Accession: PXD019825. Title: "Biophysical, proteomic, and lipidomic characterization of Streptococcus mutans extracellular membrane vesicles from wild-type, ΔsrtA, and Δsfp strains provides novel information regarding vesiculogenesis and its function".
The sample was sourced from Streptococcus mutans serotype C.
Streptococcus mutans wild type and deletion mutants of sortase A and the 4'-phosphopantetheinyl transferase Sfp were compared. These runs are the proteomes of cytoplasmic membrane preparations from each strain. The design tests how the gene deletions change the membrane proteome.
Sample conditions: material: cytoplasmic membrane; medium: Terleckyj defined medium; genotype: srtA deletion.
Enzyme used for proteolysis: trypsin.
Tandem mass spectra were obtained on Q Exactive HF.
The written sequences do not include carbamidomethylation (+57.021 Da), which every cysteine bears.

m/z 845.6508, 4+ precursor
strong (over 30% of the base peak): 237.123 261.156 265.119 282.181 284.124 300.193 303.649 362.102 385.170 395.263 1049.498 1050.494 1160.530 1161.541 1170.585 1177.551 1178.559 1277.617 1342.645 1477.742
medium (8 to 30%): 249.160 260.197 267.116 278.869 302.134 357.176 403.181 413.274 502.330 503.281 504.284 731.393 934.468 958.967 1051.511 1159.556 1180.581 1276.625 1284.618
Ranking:
#1 DSVTYMDDIFYLNHKAEDQSYINDLKNK | 90%
Chemical formula: C149H223N37O51S
Explained intensity: 25%
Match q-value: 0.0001
Protein match: Signal peptidase I (lepB, Q8DTX9)
Position in protein: 81-108
Protein's organism: Streptococcus mutans
Neutral mass: 3378.574 Da
Residues the ladder does not order: D1-V3, Y5-D7, D8-I9, F10-L12, N13-S20, Y21-I22, N23-D24, L25-K26, N27-K28
Peaks accounted for:
- 284.124: b3-H2O
- 1170.585: y19++
- 362.102: int MDD
- 385.170: b4-H2O
- 261.156: y2
- 403.181: b4
- 504.284: y8++
- 731.393: y6
- 958.967: y16++
- 1284.618: y21++
- 302.134: b3
- 502.330: y4